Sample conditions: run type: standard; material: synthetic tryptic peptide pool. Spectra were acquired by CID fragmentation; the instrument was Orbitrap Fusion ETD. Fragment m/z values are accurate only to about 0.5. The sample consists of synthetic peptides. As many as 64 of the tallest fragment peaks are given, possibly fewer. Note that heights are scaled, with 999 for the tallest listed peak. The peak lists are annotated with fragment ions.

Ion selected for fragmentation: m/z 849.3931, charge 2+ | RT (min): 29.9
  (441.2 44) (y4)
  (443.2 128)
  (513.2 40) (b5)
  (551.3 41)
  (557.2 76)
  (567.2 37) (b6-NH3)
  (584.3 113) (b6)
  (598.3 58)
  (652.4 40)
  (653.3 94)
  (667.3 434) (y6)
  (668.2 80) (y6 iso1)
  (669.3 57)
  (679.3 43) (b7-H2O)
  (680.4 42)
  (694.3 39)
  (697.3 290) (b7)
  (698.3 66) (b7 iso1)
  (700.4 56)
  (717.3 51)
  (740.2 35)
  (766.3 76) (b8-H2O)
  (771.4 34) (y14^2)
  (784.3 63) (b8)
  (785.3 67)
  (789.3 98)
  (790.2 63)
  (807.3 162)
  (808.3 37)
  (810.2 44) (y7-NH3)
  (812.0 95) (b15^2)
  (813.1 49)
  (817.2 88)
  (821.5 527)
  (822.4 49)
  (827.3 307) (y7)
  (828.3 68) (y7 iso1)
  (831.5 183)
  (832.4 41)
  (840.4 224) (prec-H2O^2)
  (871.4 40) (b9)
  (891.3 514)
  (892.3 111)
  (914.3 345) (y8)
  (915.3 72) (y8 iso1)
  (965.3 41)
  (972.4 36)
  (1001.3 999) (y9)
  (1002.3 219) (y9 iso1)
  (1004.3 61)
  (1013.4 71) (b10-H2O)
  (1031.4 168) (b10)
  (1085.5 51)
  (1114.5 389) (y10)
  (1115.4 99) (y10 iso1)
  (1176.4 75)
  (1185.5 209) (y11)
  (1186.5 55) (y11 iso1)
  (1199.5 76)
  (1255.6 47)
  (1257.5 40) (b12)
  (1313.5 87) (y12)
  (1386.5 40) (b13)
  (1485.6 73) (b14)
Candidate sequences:
* VGVEQAISSC[+57.0215]PEEVHG - confident
Molecular formula: C70H112N20O27S
Calculated mass: 1696.7726 Da
Mass error: -0.6 ppm
Measured neutral mass: 1696.772 Da
Cleavage: one end was not made by the enzyme
Residues whose order the peaks leave open: V1-G2, V3-E4, P11-E12